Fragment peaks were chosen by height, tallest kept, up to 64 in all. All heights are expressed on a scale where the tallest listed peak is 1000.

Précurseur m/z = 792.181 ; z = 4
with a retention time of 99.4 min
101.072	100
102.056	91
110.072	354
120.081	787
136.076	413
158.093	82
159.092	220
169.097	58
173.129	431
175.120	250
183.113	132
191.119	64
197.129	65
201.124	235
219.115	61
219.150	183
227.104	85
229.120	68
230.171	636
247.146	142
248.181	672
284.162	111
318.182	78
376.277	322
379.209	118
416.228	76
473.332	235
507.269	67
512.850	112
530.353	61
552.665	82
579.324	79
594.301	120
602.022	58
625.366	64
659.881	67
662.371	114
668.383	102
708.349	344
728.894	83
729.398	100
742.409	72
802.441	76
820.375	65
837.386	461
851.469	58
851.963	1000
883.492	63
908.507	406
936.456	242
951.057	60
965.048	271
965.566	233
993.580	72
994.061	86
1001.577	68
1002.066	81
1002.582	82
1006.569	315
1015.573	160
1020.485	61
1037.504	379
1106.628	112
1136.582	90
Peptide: VFALDQK(tmt)MRPATDILTVTVENSQGFR [very strong, 99%]
Bond coverage: 15 of 25
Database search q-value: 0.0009
Precursor neutral mass: 3164.695 Da
Residues whose order the peaks leave open: V1-F2, L4-R9, P10-D13, G24-F25
Matched peaks: 175.120 (y1), 379.209 (y3), 507.269 (y4), 594.301 (y5), 708.349 (y6), 837.386 (y7), 936.456 (y8), 1037.504 (y9), 1136.582 (y10), 247.146 (b2), 318.182 (b3), 659.881 (b9²⁺), 851.963 (b13²⁺), 908.507 (b14²⁺), 965.048 (b15²⁺), 1015.573 (b16²⁺), 158.093 (y1-NH3), 1020.485 (y9-NH3), 1006.569 (b16-H2O²⁺), 1106.628 (b18-H2O²⁺), 219.150 (a2), 169.097 (int. PA), 173.129 (int. TV-CO), 183.113 (int. TV-H2O), 191.119 (int. FA-CO), 201.124 (int. TV), 219.115 (int. FA), 229.120 (int. LD), 101.072 (immonium Q), 102.056 (immonium E), 120.081 (immonium F), 230.171 (tag ion)

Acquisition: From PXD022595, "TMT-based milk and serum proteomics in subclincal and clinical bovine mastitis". Material from Bos taurus was analysed. Recorded for this sample: material: serum. The proteins had been digested by trypsin. Acquisition was done on Q Exactive.